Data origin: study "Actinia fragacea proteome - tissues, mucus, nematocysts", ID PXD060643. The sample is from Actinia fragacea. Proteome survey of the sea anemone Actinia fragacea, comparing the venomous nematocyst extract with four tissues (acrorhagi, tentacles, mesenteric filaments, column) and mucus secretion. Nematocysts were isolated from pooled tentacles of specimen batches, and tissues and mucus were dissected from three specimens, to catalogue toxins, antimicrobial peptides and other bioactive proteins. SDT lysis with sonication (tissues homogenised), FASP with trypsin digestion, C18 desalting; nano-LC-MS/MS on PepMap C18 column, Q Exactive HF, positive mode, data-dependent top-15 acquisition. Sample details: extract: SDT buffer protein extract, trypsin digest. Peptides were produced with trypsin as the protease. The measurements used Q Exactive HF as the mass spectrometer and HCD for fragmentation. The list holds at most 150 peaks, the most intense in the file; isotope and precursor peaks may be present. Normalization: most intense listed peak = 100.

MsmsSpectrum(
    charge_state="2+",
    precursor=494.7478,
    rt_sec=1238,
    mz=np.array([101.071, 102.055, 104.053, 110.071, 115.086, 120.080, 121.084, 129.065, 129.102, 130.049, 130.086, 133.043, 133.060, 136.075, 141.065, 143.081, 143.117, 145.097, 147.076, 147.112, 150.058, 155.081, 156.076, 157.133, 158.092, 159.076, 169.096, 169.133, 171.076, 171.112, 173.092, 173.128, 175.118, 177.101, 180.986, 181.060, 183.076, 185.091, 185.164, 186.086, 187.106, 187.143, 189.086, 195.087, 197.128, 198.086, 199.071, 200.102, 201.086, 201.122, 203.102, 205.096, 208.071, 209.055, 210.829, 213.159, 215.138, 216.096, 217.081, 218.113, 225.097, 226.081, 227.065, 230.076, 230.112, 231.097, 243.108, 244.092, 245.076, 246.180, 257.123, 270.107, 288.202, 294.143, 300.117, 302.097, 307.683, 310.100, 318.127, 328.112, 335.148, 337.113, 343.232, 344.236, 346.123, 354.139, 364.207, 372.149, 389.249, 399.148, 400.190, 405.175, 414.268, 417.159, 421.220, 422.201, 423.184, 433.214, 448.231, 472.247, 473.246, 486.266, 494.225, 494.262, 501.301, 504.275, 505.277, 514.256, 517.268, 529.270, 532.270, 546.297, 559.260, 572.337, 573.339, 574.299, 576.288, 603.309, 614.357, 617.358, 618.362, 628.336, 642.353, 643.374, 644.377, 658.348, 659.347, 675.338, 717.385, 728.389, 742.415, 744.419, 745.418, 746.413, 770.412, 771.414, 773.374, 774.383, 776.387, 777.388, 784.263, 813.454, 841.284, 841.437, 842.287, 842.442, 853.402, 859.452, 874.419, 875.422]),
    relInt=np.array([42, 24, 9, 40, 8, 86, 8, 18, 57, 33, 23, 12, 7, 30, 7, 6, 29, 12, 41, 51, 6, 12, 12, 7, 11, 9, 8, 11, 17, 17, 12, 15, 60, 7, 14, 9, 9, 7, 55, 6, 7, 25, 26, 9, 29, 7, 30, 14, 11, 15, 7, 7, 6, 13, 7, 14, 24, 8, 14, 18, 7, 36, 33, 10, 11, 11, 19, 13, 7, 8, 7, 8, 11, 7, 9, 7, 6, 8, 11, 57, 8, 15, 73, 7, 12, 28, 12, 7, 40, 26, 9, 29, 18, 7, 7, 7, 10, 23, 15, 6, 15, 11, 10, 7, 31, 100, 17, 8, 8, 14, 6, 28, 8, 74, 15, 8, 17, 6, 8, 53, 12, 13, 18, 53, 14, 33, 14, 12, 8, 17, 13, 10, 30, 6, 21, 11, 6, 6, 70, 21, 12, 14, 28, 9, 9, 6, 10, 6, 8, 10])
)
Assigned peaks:
| m/z | ion |
|---|---|
| 102.06 | a1+ |
| 129.10 | y1-H2O+ |
| 130.05 | b1+ |
| 130.09 | y1-NH3+ |
| 147.11 | y1+ |
| 217.08 | a2+ |
| 227.07 | b2-H2O+ |
| 230.11 | AAS internal |
| 245.08 | b2+ |
| 246.18 | y2+ |
| 318.13 | a3+ |
| 328.11 | b3-H2O+ |
| 343.23 | y3+ |
| 344.24 | y3+ M+1 |
| 346.12 | b3+ |
| 399.15 | b4-H2O+ |
| 414.27 | y4+ |
| 417.16 | b4+ |
| 421.22 | y9-H2O++ |
| 501.30 | y5+ |
| 572.34 | y6+ |
| 573.34 | y6+ M+1 |
| 643.37 | y7+ |
| 644.38 | y7+ M+1 |
| 744.42 | y8+ |
| 841.44 | y9-H2O+ |
| 842.44 | y9-H2O+ M+1 |
| 859.45 | y9+ |
Best match: (ac)-SDTAASAPVK - confident, 99%
Mods: acetylation on the N-terminus
Mass error: -6.3 ppm
Intensity explained: 25%
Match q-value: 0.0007
Neutral mass: 987.481 Da